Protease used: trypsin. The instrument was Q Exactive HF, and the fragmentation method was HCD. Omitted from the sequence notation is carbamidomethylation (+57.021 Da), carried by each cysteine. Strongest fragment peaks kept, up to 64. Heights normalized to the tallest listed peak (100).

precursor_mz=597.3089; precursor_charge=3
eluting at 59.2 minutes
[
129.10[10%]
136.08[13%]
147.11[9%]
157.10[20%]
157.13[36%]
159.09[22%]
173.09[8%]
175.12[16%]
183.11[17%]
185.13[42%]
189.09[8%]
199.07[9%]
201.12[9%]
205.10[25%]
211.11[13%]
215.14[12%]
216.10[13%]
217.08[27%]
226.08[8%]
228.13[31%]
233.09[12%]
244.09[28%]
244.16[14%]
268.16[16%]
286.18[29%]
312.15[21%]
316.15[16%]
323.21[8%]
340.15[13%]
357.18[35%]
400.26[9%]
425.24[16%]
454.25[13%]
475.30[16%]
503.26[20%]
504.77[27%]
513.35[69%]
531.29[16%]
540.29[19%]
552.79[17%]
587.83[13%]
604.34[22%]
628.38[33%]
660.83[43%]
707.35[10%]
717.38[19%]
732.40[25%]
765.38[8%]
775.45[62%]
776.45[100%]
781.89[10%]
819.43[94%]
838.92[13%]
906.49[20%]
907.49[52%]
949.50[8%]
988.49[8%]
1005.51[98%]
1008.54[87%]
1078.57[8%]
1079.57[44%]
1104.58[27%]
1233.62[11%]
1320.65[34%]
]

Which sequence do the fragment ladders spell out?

Converting the precursor at m/z 597.3089 (3+) to neutral mass gives 1788.905 Da.

From the C-terminus, the y series, with water plus one proton (19.018) as its origin:
y1 175.12: +156.10 = R
y(n) 475.30: +300.18 = an unresolved gap
y(n) 604.34: +129.04 = E
y(n) 732.40: +128.06 = Q
y(n) 819.43: +87.03 = S
y(n) 1005.51: +186.08 = W
y(n) 1104.58: +99.07 = V
y(n) 1233.62: +129.04 = E
y(n) 1320.65: +87.03 = S
From the final y ion to the full peptide (MH+): 469.26 = an unresolved gap

Beginning at a proton (1.007), read the b ions from the N-terminus:
b2 228.13: +227.12 = a gap (could be A + R, or L/I + N, or Q + V, in either order)
b3 357.18: +129.05 = E

Between the cleavages of b 357.18 and y 1320.65, by the precursor mass: 113.09 = L/I

Result: [227.12 Da]ELSEVWSQE[300.18 Da]R, incomplete where a mass is shown. Mass does not tell L from I, so L stands for either.

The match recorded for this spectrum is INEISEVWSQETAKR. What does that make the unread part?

The gap of 227.12 is IN, calculated 227.127.
The gap of 300.18 is TAK, calculated 300.180.
Calculated mass 1788.901 Da; observed 1788.905 Da.

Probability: 99%
Annotation: y1 = 175.12, y4 = 475.30, y5 = 604.34, y6 = 732.40, y7 = 819.43, y8 = 1005.51, y8^2+ = 503.26, y9 = 1104.58, y9^2+ = 552.79, y10 = 1233.62, y11 = 1320.65, y11^2+ = 660.83, y12^2+ = 717.38, y13^2+ = 781.89, y14^2+ = 838.92, b2 = 228.13, b3 = 357.18, y8-NH3 = 988.49, b2-NH3 = 211.11, b3-NH3 = 340.15, int(SEV) = 316.15, immonium W = 159.09
Likely interfering peptide: IATMFDLRPK, 2+, precursor 596.33. Ions: y1 = 147.11, b2 = 185.13, y2 = 244.16, b3 = 286.18, y3 = 400.26, y4 = 513.35, y5 = 628.38, y6 = 775.45, y7 = 906.49, y9 = 1078.57